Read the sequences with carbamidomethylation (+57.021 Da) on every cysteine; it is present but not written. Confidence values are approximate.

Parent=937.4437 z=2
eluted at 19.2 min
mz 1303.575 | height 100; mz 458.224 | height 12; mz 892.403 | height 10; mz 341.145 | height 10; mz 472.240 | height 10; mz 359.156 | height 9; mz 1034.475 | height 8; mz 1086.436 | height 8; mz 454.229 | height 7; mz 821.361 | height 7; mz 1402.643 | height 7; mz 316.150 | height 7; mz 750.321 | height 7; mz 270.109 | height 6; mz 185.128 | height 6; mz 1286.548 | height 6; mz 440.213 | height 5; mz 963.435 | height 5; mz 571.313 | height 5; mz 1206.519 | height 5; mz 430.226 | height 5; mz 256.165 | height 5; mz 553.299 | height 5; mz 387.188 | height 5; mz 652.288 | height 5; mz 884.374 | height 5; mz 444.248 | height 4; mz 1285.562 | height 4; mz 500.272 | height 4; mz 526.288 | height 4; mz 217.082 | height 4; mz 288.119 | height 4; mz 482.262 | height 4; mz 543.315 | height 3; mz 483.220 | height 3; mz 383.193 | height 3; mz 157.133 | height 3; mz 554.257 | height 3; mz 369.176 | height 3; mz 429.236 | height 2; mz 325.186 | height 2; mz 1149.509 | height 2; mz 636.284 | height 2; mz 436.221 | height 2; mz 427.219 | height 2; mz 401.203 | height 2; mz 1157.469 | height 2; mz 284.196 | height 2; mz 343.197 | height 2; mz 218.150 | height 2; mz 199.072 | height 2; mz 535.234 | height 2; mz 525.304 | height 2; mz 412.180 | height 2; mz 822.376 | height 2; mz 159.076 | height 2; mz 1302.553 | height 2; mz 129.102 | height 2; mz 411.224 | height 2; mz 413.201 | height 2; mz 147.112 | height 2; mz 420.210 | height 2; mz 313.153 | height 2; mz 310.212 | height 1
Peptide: IAASEVPGDAAAANTDSDAK
Assignment confidence: 0.99
Close rivals: nothing close
Mods: none; Elemental formula: C76H124N22O33; Calculated monoisotopic mass: 1872.8701 Da; Matched intensity: 80%; Backbone bonds with an ion: 17 of 19; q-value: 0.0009; Protein match: Poly(Hydroxyalkanoate) granule-associated protein (HMP0721_1877, E6MIP2); Protein positions: 103-122; Neutral mass: 1872.873 Da
Peak assignments: y1 = 147.112, y2 = 218.150, y4 = 420.210, y5 = 535.234, y6 = 636.284, y7 = 750.321, y8 = 821.361, y9 = 892.403, y10 = 963.435, y11 = 1034.475, y12 = 1149.509, y13 = 1206.519, y14 = 1303.575, y14^2 = 652.288, y15 = 1402.643, b2 = 185.128, b3 = 256.165, b4 = 343.197, b5 = 472.240, b6 = 571.313, y1-H2O = 129.102, y3-NH3 = 316.150, y14-H2O = 1285.562, y14-NH3 = 1286.548, b4-H2O = 325.186, b5-H2O = 454.229, b6-H2O = 553.299, a2 = 157.133, a5 = 444.248, a6 = 543.315, internal-AS = 159.076, internal-SE-H2O = 199.072, internal-SE = 217.082, internal-PGD = 270.109, internal-ASE = 288.119, internal-PGDA = 341.145, internal-AASE = 359.156, internal-VPGD = 369.176, internal-EVPG = 383.193, internal-ASEV = 387.188, internal-PGDAA = 412.180, internal-SEVP = 413.201, internal-PGDAAA = 483.220

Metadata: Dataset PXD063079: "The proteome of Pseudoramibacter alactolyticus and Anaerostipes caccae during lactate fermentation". Species in the dataset: Anaerostipes caccae and Pseudoramibacter alactolyticus. Recorded for this sample: material: cells; time: mid-exponential phase. The digest was prepared with trypsin. MS instrument: Q Exactive | fragmentation: HCD.